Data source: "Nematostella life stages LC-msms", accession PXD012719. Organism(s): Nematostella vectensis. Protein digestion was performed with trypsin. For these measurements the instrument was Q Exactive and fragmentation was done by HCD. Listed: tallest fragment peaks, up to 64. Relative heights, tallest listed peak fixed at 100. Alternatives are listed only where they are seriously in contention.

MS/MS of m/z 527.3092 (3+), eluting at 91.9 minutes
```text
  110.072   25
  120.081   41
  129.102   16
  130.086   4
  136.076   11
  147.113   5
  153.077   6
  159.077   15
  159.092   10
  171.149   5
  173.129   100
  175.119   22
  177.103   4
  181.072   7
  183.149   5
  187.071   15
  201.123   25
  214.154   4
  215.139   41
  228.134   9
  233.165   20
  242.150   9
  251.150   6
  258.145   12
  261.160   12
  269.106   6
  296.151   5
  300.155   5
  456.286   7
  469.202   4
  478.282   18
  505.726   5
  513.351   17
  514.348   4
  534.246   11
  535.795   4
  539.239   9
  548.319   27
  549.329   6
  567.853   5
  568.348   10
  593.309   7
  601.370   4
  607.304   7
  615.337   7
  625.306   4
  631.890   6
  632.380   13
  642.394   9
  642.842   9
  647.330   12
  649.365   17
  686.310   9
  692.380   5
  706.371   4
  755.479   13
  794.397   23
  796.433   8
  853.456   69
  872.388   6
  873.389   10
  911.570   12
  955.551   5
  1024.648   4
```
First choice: DALQQLGVIEPIKR
Probability correct: 99%
Molecular formula: C70H122N20O21 | Mass error: -2.3 ppm | Matched intensity: 18% | Cleavages seen: 8 of 13 | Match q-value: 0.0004 | From protein: J domain-containing protein (NEMVEDRAFT_v1g174406, A7SUB0) | Taxon: Nematostella vectensis | Residues whose order the peaks leave open: D1-A2, G7-V8, P11-K13
Fragment matches: 159.077 a2, 175.119 y1, 187.071 b2, 300.155 b3, 456.286 y8++, 513.351 y4, 567.853 y10-H2O++, 568.348 y10-NH3++, 632.380 y11-NH3++, 642.394 y5, 755.479 y6, 911.570 y8, 1024.648 y9